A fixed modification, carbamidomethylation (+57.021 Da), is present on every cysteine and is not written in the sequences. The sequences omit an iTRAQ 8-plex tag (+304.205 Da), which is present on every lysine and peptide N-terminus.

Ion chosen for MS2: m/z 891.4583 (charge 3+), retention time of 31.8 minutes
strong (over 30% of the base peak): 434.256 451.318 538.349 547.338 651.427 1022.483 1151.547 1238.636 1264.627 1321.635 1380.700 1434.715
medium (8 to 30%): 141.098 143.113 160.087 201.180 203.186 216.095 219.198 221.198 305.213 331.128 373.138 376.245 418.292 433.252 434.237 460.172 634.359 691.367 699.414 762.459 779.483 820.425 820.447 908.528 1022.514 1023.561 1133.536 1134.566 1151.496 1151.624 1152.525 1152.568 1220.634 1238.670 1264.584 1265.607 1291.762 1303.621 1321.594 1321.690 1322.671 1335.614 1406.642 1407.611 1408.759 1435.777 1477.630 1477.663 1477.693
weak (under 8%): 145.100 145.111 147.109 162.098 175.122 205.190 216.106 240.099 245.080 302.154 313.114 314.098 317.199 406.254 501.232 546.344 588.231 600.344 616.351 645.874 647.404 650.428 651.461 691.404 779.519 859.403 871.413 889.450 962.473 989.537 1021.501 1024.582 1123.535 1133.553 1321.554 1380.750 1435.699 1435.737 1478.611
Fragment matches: 451.318 y1 +K, 538.349 y2 +S, 651.427 y3 +L, 779.483 y4 +Q, 908.528 y5 +E, 1023.561 y6 +D, 1151.624 y7 +Q, 1238.636 y8 +S, 1408.759 y10 +GI, 434.256 b1 +E, 547.338 b2 +L, 634.359 b3 +S, 691.404 b4 +G, 820.425 b5 +E, 1022.483 b7 +SD, 1151.547 b8 +E, 1264.627 b9 +L, 1321.635 b10 +G, 1434.715 b11 +I, 762.459 y4-NH3, 1220.634 y8-H2O, 616.351 b3-H2O, 889.450 b6-H2O, 1133.536 b8-H2O, 1303.621 b10-H2O, 406.254 a1, 1123.535 a8, 216.095 int. SQ, 305.213 intact tag
Proposed sequence: ELSGESDELGISQDEQLSK (prob. 99%)
Modified residues: only the fixed ones; Chemical formula: C98[13C]14H186N28[15N]2O44; Calculated monoisotopic mass: 2671.3650 Da; Precursor mass error: -4.4 ppm; Cleavages seen: 17 of 18; Neutral mass: 2671.353 Da

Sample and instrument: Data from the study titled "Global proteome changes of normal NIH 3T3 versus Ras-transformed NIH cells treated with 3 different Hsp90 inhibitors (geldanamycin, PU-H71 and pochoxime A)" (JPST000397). The biological material was derived from Mus musculus. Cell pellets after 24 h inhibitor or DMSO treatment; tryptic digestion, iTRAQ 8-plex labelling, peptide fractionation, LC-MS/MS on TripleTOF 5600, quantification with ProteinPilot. Proteolytic enzyme: trypsin. What were the spectra measured on? TripleTOF 5600.